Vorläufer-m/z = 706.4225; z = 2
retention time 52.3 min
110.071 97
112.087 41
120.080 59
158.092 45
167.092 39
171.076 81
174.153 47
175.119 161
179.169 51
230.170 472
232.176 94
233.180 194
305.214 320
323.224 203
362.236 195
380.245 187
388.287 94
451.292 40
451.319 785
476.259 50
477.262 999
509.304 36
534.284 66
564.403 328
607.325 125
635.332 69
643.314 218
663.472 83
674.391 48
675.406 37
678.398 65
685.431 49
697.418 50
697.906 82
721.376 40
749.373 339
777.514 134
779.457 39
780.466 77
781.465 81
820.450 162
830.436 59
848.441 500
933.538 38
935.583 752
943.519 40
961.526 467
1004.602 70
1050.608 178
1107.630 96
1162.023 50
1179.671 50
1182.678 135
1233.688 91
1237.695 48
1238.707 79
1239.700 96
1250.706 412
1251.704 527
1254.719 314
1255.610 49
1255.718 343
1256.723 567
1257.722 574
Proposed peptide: [TMTpro]-GN[Deamidated]GTNVIK[TMTpro]
Assignment confidence: 99%
Other contenders: none close
Modifications: a TMTpro tag on the N-terminus, deamidation on N2 and a TMTpro tag on K8
Chemical formula: C49[13C]14H108N12[15N]4O19
Calculated mass: 1410.8328 Da
Order not shown by the fragments: none
What each peak is:
m/z 451.319: y1
m/z 564.403: y2
m/z 663.472: y3
m/z 777.514: y4
m/z 935.583: y6
m/z 1050.608: y7
m/z 362.236: b1
m/z 477.262: b2
m/z 534.284: b3
m/z 635.332: b4
m/z 749.373: b5
m/z 848.441: b6
m/z 961.526: b7
m/z 830.436: b6-H2O
m/z 943.519: b7-H2O
m/z 721.376: a5
m/z 820.450: a6
m/z 697.418: p-H2O^2+
m/z 697.906: p-NH3^2+
m/z 305.214: tag ion

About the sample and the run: Source organism: Homo sapiens. Enzyme used for proteolysis: trypsin. The spectra come from Orbitrap Exploris 480, and fragmentation was by HCD.